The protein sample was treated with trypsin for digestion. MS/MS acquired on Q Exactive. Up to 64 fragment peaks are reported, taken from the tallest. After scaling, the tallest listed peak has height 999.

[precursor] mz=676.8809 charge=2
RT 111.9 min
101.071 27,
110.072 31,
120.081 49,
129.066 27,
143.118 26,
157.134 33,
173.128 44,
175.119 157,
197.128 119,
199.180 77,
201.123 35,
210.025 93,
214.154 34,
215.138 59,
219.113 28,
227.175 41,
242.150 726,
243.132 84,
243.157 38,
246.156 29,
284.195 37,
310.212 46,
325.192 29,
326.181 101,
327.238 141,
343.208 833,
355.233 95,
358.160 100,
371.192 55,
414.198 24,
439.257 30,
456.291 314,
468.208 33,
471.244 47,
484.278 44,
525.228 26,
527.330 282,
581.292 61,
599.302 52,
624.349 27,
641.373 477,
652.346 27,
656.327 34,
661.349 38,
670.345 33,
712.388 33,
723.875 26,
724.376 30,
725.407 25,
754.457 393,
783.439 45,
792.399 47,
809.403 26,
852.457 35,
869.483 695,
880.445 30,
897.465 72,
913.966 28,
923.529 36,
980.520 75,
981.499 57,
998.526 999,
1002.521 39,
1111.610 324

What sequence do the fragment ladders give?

Precursor m/z 676.8809, charge 2+, neutral mass 1351.747 Da.

Reading the y ions from the C-terminus, with water plus a proton (19.018) as the start:
y1 175.119: +156.101 = R
y2 246.156: +71.037 = A
y3 343.208: +97.052 = P
y4 456.291: +113.083 = L/I
y5 527.330: +71.039 = A
y6 641.373: +114.043 = N
y7 754.457: +113.084 = L/I
y8 869.483: +115.026 = D
y9 998.526: +129.043 = E
y10 1111.610: +113.084 = L/I
Difference between MH+ and the last y ion: 241.14 = tentatively L/I + Q, order unknown

Here is the b series, read from the N-terminus and starting from a proton (1.007):
b(n) 129.066: +128.059 = tentatively Q, or A + G, order unknown
b(n) 242.150: +113.084 = L/I
b(n) 355.233: +113.083 = L/I
b(n) 484.278: +129.045 = E
b(n) 599.302: +115.024 = D
b(n) 712.388: +113.086 = L/I
b(n) 897.465: +185.077 = tentatively A + N, or G + Q, order unknown

Putting the steps together: <gap 128.059>LLEDLNALPAR. This is not a full sequence. Read L as L or I.

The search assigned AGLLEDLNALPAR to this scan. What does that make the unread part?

128.059 Da is AG, whose residues add up to 128.059.
The peptide's calculated mass is 1351.746 Da.

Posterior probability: 0.99
Marked peaks:
998.526	y9
343.208	y3
242.150	b3
869.483	y8
641.373	y6
754.457	y7
1111.610	y10
456.291	y4
527.330	y5
175.119	y1
327.238	a4
326.181	y3-NH3
358.160	LED internal
355.233	b4
243.132	LE internal
199.180	LL-CO internal
980.520	y9-H2O
897.465	b9
581.292	b6-H2O
215.138	LE-CO internal
981.499	y9-NH3
599.302	b6
471.244	LLED internal
484.278	b5
227.175	LL internal
284.195	GLL internal
852.457	y8-NH3
214.154	a3
712.388	b7
880.445	b9-NH3
246.156	y2
624.349	y6-NH3
101.071	a2
129.066	b2
809.403	b8-NH3
414.198	DLNA internal